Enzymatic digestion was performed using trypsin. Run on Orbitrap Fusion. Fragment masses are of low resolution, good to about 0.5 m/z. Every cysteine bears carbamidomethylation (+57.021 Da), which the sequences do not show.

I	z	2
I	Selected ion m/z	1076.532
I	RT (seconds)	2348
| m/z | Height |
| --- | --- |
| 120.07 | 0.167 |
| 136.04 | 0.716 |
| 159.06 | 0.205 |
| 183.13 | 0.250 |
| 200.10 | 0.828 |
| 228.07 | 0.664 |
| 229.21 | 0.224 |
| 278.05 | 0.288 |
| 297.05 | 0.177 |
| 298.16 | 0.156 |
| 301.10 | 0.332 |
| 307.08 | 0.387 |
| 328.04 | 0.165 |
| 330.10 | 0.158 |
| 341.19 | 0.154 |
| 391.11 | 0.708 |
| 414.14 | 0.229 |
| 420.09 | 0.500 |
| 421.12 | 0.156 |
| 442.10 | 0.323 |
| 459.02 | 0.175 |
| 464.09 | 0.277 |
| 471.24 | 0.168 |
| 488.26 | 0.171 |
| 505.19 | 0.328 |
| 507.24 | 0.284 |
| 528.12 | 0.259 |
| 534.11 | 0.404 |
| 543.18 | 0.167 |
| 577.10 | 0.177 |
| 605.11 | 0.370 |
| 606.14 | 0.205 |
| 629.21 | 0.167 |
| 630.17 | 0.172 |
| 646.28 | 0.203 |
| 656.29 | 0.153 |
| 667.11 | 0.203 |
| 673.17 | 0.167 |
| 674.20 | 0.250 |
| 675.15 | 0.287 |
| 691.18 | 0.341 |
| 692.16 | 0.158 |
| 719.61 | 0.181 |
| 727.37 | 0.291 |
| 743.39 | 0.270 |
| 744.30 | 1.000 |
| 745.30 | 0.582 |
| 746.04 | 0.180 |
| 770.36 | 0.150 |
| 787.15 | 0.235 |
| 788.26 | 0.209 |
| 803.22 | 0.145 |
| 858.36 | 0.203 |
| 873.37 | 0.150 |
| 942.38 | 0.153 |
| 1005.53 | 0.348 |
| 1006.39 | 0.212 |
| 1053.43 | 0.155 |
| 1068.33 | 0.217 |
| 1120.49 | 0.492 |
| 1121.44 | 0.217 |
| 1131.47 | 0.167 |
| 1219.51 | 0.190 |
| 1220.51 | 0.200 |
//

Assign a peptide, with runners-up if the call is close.
- NLYNWLEVDFNPLNLCK	high, 99%

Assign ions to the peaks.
{"y2": 307.08, "y3": 420.09, "y4": 534.11, "y6": 744.30, "y7": 858.36, "y8": 1005.53, "y9": 1120.49, "y10": 1219.51, "b2": 228.07, "b3": 391.11, "b4": 505.19, "b5": 691.18, "y5-H2O": 629.21, "b5-H2O": 673.17, "b5-NH3": 674.20, "a2": 200.10, "F immonium": 120.07, "Y immonium": 136.04, "W immonium": 159.06, "y3 isotope": 421.12, "b5 isotope": 692.16, "y6 isotope": 745.30, "y8 isotope": 1006.39, "y9 isotope": 1121.44}

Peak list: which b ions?
b2, b3, b4 and b5.

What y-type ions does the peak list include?
y2, y3, y4, y6, y7, y8, y9 and y10.

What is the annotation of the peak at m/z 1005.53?
Ion y8 is the peak at m/z 1005.53: the last 8 residues (FNPLNLCK), charge 1+.

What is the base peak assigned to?
m/z 744.30 is labelled y6, which refers to the last 6 residues (PLNLCK), charge 1+.